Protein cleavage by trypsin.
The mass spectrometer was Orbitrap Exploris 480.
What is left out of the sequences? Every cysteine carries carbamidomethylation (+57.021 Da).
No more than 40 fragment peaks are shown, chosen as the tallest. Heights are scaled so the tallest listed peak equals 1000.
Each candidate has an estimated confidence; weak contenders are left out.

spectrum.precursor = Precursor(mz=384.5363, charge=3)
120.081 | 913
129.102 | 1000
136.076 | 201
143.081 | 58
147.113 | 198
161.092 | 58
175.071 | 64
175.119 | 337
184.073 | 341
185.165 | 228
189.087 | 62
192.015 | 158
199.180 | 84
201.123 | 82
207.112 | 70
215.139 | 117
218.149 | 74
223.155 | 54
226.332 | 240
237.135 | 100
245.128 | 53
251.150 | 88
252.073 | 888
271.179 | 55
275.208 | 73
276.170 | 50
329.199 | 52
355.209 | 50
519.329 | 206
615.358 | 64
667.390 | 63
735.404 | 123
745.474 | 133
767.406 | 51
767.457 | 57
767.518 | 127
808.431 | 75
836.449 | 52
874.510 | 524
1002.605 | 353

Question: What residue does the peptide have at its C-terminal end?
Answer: Lysine [K].

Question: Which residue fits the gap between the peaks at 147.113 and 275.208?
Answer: The gap comes to 128.095. The residue that fits is lysine (K), residue mass 128.095.

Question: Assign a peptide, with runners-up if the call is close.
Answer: LDSTSEPFKK - secure

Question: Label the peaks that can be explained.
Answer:
120.081 → F immonium
129.102 → y1-18
147.113 → y1
201.123 → a2
275.208 → y2
519.329 → y4
735.404 → y6
836.449 → y7

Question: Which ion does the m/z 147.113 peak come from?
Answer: What appears at m/z 147.113 is y1, namely the last residue (K), charge 1+.

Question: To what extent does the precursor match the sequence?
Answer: The theoretical value, m/z 384.5363, yields a relative error of +0.1 ppm.

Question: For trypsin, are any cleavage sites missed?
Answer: missed=1; after K9.